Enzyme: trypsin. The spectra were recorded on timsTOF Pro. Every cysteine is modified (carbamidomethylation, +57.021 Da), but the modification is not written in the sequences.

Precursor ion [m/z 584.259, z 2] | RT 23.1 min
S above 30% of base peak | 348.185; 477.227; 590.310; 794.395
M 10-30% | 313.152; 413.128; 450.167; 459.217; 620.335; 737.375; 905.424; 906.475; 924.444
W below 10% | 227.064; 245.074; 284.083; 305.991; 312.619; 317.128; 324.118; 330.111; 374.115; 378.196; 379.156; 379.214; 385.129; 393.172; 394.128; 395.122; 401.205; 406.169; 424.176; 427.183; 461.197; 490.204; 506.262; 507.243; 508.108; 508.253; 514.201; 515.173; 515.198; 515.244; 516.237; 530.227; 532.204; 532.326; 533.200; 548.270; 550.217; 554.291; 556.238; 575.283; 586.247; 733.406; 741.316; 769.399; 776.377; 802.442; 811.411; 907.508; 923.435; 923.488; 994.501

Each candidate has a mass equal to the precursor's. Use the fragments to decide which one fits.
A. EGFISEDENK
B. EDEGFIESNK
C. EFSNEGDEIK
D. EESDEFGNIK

Candidate B: EDEGFIESNK.

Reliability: firm
Explained peaks: [(348.185, "y3+"), (477.227, "y4+"), (590.310, "y5+"), (737.375, "y6+"), (794.395, "y7+"), (923.435, "y8+"), (245.074, "b2+"), (374.115, "b3+"), (459.217, "y4-H2O+"), (776.377, "y7-H2O+"), (905.424, "y8-H2O+"), (227.064, "b2-H2O+"), (413.128, "b4-H2O+")]